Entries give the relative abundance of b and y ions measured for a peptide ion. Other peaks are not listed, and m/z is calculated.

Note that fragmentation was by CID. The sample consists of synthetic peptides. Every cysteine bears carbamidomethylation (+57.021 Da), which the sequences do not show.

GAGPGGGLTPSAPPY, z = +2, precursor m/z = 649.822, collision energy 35
pic 279.134 / 12 (y2)
pic 376.187 / 71 (y3)
pic 447.224 / 6 (y4)
pic 534.256 / 2 (y5)
pic 567.289 / 20 (b8)
pic 631.309 / 55 (y6)
pic 668.336 / 35 (b9)
pic 732.356 / 22 (y7)
pic 852.421 / 5 (b11)
pic 902.462 / 4 (y9)
pic 923.458 / 100 (b12)
pic 1020.511 / 5 (b13)
pic 1117.564 / 4 (b14)

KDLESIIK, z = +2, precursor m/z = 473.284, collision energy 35
pic 147.113 / 6 (y1)
pic 244.129 / 3 (b2)
pic 260.197 / 4 (y2)
pic 357.213 / 2 (b3)
pic 460.313 / 10 (y4)
pic 486.256 / 2 (b4)
pic 589.356 / 9 (y5)
pic 686.372 / 10 (b6)
pic 702.440 / 31 (y6)
pic 799.456 / 25 (b7)
pic 817.467 / 100 (y7)

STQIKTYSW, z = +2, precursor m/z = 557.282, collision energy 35
pic 189.087 / 12 (b2)
pic 205.097 / 43 (y1)
pic 292.129 / 52 (y2)
pic 317.146 / 21 (b3)
pic 342.671 / 1 (y5^2)
pic 411.721 / 5 (b7^2)
pic 430.230 / 39 (b4)
pic 455.193 / 38 (y3)
pic 463.243 / 100 (y7^2)
pic 513.766 / 10 (y8^2)
pic 659.372 / 8 (b6)
pic 684.335 / 80 (y5)
pic 797.419 / 62 (y6)
pic 822.436 / 49 (b7)
pic 909.468 / 88 (b8)
pic 925.478 / 34 (y7)

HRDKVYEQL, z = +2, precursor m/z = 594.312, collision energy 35
pic 260.160 / 8 (y2)
pic 294.167 / 7 (b2)
pic 389.203 / 2 (y3)
pic 400.214 / 3 (b6^2)
pic 409.194 / 9 (b3)
pic 447.732 / 1 (y7^2)
pic 464.735 / 13 (b7^2)
pic 525.783 / 2 (y8^2)
pic 528.765 / 100 (b8^2)
pic 537.289 / 43 (b4)
pic 552.266 / 7 (y4)
pic 636.358 / 19 (b5)
pic 651.335 / 2 (y5)
pic 779.430 / 6 (y6)
pic 799.421 / 19 (b6)
pic 894.457 / 7 (y7)
pic 928.464 / 31 (b7)
pic 1050.558 / 1 (y8)